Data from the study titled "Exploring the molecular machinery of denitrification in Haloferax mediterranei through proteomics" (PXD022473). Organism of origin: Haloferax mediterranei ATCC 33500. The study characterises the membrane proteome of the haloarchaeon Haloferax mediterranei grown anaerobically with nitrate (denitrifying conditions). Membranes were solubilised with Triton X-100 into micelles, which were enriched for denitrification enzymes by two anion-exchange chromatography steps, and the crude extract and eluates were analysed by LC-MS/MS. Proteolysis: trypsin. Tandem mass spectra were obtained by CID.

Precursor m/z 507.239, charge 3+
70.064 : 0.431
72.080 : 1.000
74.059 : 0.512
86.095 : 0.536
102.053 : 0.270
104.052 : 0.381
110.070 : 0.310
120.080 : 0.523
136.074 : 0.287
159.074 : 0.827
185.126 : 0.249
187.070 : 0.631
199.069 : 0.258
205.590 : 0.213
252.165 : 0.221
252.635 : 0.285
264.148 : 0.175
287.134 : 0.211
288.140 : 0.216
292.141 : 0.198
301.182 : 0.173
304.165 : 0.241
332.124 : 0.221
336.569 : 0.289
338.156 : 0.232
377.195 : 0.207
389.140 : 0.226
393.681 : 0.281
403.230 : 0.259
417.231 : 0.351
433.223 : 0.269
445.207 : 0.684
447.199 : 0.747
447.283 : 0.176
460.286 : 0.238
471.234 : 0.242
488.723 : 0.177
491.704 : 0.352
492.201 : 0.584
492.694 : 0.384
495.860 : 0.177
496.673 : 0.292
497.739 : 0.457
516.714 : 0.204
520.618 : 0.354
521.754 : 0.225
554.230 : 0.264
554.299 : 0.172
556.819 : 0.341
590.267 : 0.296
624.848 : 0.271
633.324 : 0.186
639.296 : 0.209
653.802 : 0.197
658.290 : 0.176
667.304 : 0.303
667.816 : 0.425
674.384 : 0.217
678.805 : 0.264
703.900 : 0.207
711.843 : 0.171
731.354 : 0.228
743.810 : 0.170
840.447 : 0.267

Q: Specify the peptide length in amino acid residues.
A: It has 13 residues.

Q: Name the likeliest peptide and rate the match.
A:
1. DAPGHDFFETVER - strong, 90%

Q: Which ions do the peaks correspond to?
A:
70.06 → immonium P
72.08 → immonium V
74.06 → immonium T
110.07 → immonium H
120.08 → immonium F
159.07 → a_2
187.07 → b_2
287.13 → y_2-NH3
292.14 → PGH internal
304.17 → y_2
403.23 → y_3
445.21 → y_11³⁺
521.75 → y_8²⁺
590.27 → y_9²⁺
633.32 → y_5
667.30 → y_11²⁺